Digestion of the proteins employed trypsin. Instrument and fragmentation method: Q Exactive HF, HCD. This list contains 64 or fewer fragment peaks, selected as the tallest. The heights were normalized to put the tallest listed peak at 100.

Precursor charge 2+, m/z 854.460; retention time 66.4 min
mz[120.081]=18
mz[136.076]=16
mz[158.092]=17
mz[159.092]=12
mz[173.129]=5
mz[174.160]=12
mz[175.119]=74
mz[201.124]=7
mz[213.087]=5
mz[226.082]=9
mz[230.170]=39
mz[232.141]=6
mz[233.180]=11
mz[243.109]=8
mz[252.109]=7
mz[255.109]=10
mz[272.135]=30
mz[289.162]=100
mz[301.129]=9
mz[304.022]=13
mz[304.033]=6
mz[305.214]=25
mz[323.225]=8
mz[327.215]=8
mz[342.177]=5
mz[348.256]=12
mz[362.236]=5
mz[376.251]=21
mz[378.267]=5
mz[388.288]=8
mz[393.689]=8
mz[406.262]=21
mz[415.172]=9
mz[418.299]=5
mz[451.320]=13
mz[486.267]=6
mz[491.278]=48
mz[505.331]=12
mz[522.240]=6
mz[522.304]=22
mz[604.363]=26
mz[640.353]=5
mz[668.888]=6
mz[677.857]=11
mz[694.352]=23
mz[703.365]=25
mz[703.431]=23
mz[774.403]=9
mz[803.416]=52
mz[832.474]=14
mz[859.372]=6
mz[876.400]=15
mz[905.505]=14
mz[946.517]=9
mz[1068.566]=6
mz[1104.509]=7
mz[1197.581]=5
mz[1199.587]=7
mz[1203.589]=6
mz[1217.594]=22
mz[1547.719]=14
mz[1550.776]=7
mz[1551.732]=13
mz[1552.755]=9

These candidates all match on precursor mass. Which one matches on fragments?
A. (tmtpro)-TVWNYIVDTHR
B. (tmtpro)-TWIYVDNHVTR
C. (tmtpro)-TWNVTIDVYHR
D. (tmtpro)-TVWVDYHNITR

D
Matched b and y ions stand at 4 for A, 2 for B, 2 for C and 8 for D.

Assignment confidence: 99%
Peak identities: y(1) 175.119, y(5) 640.353, y(6) 803.416, y(9) 1203.589, b(1) 406.262, b(2) 505.331, b(5) 905.505, b(6) 1068.566, y(1)-17 158.092, y(4)-17 486.267, a(1) 378.267, internal YHN 415.172, immonium Y 136.076, immonium W 159.092, cleaved tag 305.214
Probable second peptide in the scan: (tmtpro)-ADIVENQVMDNR (2+), giving y(2) 289.162, b(2) 491.278, b(3) 604.363, b(4) 703.431, b(5) 832.474, y(7) 876.400, b(6) 946.517, y(9) 1104.509, y(10) 1217.594